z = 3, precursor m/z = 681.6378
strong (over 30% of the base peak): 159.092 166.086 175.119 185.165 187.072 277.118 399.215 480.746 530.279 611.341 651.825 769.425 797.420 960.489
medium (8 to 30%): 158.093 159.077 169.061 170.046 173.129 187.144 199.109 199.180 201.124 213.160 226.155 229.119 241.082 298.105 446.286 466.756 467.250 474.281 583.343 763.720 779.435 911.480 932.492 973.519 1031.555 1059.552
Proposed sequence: RAFVHWYVGEGMEEGEF (probable, 90%)
Modifications: none | Chemical formula: C94H127N23O27S | Intensity explained: 71% | Termini: one end was not made by the enzyme | Stretches of unproven order: R1-V4, G9-G11, M12-E16
Ions assigned: {"166.09": "y1", "474.28": "b4", "611.34": "b5", "797.42": "b6", "399.22": "b6 2+", "960.49": "b7", "480.75": "b7 2+", "1059.55": "b8", "530.28": "b8 2+", "651.83": "b11 2+", "277.12": "y2-H2O", "446.29": "a4", "583.34": "a5", "769.43": "a6", "932.49": "a7", "1031.56": "a8", "159.08": "int GE-CO", "169.06": "int GE-H2O", "187.07": "int GE", "159.09": "immonium W"}

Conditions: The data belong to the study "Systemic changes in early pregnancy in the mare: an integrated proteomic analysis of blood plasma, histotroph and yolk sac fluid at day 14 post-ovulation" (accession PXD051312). Taxonomy: Equus caballus. Enzyme used for proteolysis: trypsin. Acquired with HCD fragmentation.